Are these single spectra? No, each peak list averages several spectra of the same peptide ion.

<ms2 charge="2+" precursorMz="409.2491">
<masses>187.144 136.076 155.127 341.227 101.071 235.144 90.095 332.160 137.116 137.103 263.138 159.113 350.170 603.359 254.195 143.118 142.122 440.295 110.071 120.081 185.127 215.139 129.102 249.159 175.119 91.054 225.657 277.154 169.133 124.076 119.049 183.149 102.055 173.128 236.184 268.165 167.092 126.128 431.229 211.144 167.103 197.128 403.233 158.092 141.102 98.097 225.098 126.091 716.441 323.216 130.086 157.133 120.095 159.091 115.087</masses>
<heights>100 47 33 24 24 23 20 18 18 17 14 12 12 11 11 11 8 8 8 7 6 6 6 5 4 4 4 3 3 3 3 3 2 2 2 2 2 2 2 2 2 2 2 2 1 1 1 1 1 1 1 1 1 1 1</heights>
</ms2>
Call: TLYVSVK(+8)
Posterior probability: 0.99
Mods: a heavy SILAC label on K7 | Bonds covered: 6 of 6 | Protein's organism: Escherichia coli | Residues the ladder does not order: none
Interpreted peaks:
136.076 → immonium Y
137.116 → y1-H2O
155.127 → y1
187.144 → a2
197.128 → b2-H2O
215.139 → b2
235.144 → int(YV-CO)
236.184 → y2-H2O
249.159 → int(LY-CO)
254.195 → y2
263.138 → int(YV)
277.154 → int(LY)
323.216 → y3-H2O
332.160 → int(YVS-H2O)
341.227 → y3
350.170 → int(YVS)
440.295 → y4
603.359 → y5
716.441 → y6

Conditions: Sampled organism(s): Escherichia coli. The experiment used HCD for fragmentation.